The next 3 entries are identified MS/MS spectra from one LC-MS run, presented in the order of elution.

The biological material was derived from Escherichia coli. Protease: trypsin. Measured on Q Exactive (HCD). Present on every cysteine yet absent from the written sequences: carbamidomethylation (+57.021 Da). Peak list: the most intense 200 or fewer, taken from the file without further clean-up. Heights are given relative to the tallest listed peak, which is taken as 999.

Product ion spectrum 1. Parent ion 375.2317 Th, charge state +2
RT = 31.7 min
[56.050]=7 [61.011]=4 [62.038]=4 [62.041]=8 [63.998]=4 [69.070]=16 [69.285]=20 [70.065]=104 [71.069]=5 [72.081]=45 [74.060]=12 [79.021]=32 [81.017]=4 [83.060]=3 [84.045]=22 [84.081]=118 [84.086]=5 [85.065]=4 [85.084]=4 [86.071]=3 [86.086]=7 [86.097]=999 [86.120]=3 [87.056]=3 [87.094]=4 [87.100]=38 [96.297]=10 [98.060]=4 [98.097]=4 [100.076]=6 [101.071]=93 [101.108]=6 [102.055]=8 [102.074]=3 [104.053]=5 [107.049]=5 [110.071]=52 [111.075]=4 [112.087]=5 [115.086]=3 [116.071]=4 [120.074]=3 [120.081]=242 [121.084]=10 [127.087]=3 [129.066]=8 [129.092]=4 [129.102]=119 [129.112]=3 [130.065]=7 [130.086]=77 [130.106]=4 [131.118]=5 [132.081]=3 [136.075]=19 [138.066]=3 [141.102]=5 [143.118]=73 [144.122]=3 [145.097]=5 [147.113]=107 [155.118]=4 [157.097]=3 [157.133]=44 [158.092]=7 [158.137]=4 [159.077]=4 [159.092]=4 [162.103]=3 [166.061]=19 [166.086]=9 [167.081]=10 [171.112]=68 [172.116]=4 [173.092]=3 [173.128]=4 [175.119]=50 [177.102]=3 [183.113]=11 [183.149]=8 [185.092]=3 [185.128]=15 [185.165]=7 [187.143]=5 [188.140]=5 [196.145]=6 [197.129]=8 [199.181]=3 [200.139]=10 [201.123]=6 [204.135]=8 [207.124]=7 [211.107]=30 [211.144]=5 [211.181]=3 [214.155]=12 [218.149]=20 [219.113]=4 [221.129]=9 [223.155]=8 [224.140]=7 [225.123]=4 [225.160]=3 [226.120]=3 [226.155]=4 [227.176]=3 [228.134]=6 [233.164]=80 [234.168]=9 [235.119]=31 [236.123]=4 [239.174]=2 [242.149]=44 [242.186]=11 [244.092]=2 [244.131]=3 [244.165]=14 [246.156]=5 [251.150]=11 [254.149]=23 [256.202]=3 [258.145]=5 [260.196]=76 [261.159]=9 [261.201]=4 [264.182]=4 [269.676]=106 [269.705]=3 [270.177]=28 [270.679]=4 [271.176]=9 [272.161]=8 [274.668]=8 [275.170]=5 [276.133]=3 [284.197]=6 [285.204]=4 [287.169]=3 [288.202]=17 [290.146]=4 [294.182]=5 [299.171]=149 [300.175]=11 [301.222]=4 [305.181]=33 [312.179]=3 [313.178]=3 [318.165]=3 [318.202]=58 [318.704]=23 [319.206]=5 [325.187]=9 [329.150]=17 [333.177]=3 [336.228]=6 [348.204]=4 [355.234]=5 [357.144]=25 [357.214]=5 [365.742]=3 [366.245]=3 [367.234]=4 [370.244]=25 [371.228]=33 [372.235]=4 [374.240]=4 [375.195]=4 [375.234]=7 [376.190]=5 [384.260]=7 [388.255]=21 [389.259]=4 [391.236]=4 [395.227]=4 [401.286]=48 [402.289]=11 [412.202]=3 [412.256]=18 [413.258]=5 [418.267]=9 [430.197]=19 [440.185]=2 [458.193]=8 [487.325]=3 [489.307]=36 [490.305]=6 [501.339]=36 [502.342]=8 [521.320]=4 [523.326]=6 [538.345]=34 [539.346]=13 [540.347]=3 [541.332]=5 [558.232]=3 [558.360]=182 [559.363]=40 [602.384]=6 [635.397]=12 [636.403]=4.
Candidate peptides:
1. FIALSAK - highly likely
Modifications: none | Precursor mass error: +0.7 ppm
Peak identities: imm K-NH3 at 84.081; imm K-NH3 13C at 85.084; imm L/I at 86.097; imm K at 101.108; imm F at 120.081; imm F 13C at 121.084; y1-H2O at 129.102; y1-NH3 at 130.086; y1 at 147.113; int(IA-CO) at 157.133; int(IA-CO) 13C at 158.137; int(SA) at 159.077; int(IA) at 185.128; y2-H2O at 200.139; y2-NH3 at 201.123; y2 at 218.149; a2 at 233.164; a2 13C at 234.168; int(ALS-H2O) at 254.149; b2 at 261.159; int(ALS) at 272.161; y3-H2O at 287.169; y3 at 305.181; precursor^2 at 375.234; y4 at 418.267; y5 at 489.307; y6 at 602.384

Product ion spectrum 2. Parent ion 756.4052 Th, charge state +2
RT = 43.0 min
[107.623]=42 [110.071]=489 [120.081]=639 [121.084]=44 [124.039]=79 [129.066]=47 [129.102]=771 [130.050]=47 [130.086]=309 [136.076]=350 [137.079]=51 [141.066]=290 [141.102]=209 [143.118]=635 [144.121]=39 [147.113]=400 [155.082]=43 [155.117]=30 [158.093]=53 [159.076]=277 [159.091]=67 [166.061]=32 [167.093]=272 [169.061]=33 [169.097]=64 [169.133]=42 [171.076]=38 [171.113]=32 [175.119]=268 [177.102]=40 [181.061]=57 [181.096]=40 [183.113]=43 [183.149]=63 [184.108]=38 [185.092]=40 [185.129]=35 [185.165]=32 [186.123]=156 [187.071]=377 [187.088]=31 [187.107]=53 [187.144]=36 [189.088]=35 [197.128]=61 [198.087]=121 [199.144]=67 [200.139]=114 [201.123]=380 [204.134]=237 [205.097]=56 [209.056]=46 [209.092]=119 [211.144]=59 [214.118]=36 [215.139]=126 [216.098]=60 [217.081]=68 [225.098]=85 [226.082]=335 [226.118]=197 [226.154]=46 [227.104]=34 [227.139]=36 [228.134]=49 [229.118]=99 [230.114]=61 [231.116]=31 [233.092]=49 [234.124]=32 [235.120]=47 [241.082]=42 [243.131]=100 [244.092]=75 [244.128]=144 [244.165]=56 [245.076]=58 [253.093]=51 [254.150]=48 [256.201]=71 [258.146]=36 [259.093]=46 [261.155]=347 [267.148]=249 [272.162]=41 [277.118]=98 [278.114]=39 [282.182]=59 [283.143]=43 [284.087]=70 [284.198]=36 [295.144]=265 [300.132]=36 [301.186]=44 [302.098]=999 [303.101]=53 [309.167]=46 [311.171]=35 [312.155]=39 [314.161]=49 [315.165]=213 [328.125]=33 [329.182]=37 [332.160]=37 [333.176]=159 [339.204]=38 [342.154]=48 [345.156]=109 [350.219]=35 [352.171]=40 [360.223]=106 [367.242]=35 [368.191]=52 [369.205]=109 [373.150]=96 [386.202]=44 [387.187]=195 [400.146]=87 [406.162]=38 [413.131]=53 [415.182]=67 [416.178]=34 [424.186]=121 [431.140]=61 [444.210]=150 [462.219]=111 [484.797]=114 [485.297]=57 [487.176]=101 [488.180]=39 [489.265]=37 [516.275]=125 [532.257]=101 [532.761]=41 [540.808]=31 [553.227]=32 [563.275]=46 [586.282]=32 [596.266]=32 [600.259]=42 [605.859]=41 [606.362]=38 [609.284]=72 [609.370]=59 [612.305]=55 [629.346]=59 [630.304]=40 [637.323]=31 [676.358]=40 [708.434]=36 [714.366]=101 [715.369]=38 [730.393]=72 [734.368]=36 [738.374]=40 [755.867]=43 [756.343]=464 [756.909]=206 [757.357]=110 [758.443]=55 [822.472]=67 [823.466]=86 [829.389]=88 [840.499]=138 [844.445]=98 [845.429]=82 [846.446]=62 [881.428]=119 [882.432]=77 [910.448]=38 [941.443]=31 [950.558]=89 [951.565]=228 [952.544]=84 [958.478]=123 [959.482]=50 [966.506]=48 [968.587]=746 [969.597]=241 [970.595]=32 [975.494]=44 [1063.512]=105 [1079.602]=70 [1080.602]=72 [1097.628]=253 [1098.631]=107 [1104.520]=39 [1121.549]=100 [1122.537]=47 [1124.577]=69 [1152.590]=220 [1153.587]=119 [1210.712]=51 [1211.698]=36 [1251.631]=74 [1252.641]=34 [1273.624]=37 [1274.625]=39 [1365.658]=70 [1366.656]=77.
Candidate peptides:
1. GEDIEPLRLEVNK - almost certain
Modifications: none | Precursor mass error: -2.2 ppm
Peak identities: y1-H2O at 129.102; y1-NH3 at 130.086; y1 at 147.113; a2 at 159.076; b2-H2O at 169.061; b2 at 187.071; y2-NH3 at 244.128; y2 at 261.155; b3-H2O at 284.087; b3 at 302.098; b3 13C at 303.101; y3 at 360.223; int(PLR) at 367.242; a4 at 387.187; b4 at 415.182; y8^2 at 484.797; y8^2 13C at 485.297; y4 at 489.265; y9-NH3^2 at 540.808; y10^2 at 605.859; y10^2 13C at 606.362; int(PLRLE) at 609.370; int(PLRLEV) at 708.434; y6 at 758.443; y8-NH3 at 951.565; y8 at 968.587; y8 13C at 969.597; y8 13C2 at 970.595; y9-NH3 at 1080.602; y9 at 1097.628; y9 13C at 1098.631; b10 at 1152.590; b10 13C at 1153.587; y10 at 1210.712

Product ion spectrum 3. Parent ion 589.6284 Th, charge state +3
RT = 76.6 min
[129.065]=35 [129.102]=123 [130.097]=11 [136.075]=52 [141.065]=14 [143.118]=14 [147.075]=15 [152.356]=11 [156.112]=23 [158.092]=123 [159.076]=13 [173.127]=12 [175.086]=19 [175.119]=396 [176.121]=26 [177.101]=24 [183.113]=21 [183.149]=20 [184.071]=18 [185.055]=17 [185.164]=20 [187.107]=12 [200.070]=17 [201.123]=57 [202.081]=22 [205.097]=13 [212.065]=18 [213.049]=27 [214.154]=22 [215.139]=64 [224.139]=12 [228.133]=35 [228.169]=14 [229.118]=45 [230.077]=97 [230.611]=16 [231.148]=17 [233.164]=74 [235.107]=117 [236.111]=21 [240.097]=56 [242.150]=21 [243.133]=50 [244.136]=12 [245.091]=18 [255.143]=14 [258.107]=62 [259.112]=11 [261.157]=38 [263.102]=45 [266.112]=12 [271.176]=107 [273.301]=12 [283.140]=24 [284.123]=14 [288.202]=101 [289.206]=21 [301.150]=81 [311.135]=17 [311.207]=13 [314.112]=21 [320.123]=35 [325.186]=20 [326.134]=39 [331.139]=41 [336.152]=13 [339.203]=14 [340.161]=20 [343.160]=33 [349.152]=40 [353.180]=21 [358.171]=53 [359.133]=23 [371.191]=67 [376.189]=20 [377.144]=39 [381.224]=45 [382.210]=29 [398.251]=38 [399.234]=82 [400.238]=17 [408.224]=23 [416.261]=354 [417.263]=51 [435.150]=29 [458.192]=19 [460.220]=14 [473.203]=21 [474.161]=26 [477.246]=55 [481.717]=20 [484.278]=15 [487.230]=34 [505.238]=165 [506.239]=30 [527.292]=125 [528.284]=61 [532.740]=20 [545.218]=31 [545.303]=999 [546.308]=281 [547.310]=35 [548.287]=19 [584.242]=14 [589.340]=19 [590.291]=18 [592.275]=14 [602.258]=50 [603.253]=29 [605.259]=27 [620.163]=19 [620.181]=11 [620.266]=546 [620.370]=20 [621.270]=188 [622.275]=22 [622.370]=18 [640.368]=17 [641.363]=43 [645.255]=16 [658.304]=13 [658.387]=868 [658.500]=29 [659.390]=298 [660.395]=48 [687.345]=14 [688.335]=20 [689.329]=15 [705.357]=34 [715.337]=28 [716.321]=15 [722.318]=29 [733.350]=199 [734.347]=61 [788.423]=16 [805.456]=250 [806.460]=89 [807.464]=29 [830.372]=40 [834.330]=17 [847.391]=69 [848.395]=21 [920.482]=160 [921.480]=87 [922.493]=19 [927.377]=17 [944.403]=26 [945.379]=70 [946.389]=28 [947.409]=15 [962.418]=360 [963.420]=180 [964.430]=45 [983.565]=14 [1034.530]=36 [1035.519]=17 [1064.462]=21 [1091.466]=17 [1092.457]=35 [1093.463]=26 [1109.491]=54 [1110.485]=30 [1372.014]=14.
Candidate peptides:
1. KGDGFDLNDFLEQLR - almost certain
Modifications: none | Precursor mass error: -0.1 ppm
Peak identities: y1-NH3 at 158.092; y1 at 175.119; y1 13C at 176.121; int(GF-CO) at 177.101; int(DL-CO) at 201.123; int(ND-CO) at 202.081; int(GF) at 205.097; int(QL-CO) at 214.154; int(LE-CO) at 215.139; int(LN) at 228.133; int(DL) at 229.118; int(ND) at 230.077; int(FL-CO) at 233.164; int(FD-CO) at 235.107; int(FD-CO) 13C at 236.111; int(EQ-H2O) at 240.097; int(QL) at 242.150; int(LE) at 243.133; int(LE) 13C at 244.136; int(EQ) at 258.107; int(EQ) 13C at 259.112; int(FL) at 261.157; int(FD) at 263.102; y2-NH3 at 271.176; b3-H2O at 283.140; b3-NH3 at 284.123; y2 at 288.202; y2 13C at 289.206; b3 at 301.150; int(DGF) at 320.123; b4-H2O at 340.161; int(DLN) at 343.160; int(LEQ-H2O) at 353.180; b4 at 358.171; int(LEQ) at 371.191; int(FDL) at 376.189; int(NDF) at 377.144; y3-H2O at 398.251; y3-NH3 at 399.234; y3-NH3 13C at 400.238; y3 at 416.261; y3 13C at 417.263; int(DGFD) at 435.150; b9-NH3^2 at 473.203; a5 at 477.246; b9^2 at 481.717; int(LEQL) at 484.278; b5-H2O at 487.230; b5 at 505.238; b5 13C at 506.239; y4-H2O at 527.292; y4 at 545.303; y4 13C at 546.308; y4 13C2 at 547.310; a6 at 592.275; b6-H2O at 602.258; b6 at 620.266; b6 13C at 621.270; b6 13C2 at 622.275; y5-NH3 at 641.363; y5 at 658.387; y5 13C at 659.390; y5 13C2 at 660.395; y11^2 at 705.357; b7-H2O at 715.337; b7-NH3 at 716.321; b7 at 733.350; b7 13C at 734.347; y6-NH3 at 788.423; y6 at 805.456; y6 13C at 806.460; y6 13C2 at 807.464; b8-NH3 at 830.372; b8 at 847.391; b8 13C at 848.395; y7 at 920.482; y7 13C at 921.480; b9-H2O at 944.403; b9 at 962.418; b9 13C at 963.420; b9 13C2 at 964.430; y8 at 1034.530; b10-NH3 at 1092.457; b10-NH3 13C at 1093.463; b10 at 1109.491; b10 13C at 1110.485